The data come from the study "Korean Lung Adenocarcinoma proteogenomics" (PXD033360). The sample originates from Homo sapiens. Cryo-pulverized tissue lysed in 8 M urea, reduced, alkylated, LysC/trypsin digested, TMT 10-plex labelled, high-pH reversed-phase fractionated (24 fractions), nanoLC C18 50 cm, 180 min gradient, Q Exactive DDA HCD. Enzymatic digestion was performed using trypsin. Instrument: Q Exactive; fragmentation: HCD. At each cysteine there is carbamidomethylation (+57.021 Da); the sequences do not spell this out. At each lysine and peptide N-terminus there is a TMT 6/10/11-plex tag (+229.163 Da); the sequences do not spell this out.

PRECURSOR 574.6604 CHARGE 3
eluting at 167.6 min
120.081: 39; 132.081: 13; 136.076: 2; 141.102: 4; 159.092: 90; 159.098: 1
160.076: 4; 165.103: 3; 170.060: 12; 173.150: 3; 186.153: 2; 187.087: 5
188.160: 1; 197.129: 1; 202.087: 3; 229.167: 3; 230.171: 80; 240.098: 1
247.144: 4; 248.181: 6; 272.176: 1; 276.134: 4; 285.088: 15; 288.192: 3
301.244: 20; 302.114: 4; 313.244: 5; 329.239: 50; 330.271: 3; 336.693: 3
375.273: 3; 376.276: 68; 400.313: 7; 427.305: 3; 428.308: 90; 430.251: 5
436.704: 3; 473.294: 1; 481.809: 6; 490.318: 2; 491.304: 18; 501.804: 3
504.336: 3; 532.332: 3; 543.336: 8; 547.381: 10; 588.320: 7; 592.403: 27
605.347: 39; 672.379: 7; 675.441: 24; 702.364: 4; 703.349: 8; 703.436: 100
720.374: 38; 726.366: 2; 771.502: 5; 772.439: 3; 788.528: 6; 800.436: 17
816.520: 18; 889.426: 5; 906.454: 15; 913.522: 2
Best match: VVFQIWDNDK - 0.99
Modifications: only the fixed ones
Chemical formula: C75[13C]8H126N16[15N]2O21
Share of listed intensity explained: 79%
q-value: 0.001
Source protein: Dysferlin (DYSF, O75923)
Position in protein: 1906-1915
Protein's organism: Homo sapiens
Measured neutral mass: 1720.959 Da
Fragment ions:
120.081: Imm-F
159.092: Imm-W
230.171: cleaved tag
247.144: int VF
276.134: int FQ
301.244: a1
302.114: int WD
329.239: b1
376.276: y1
400.313: a2
428.308: b2
473.294: y2-H2O
491.304: y2
547.381: a3
588.320: y3-NH3
605.347: y3
675.441: a4
702.364: y4-H2O
703.349: y4-NH3
703.436: b4
720.374: y4
788.528: a5
816.520: b5
889.426: y5-NH3
906.454: y5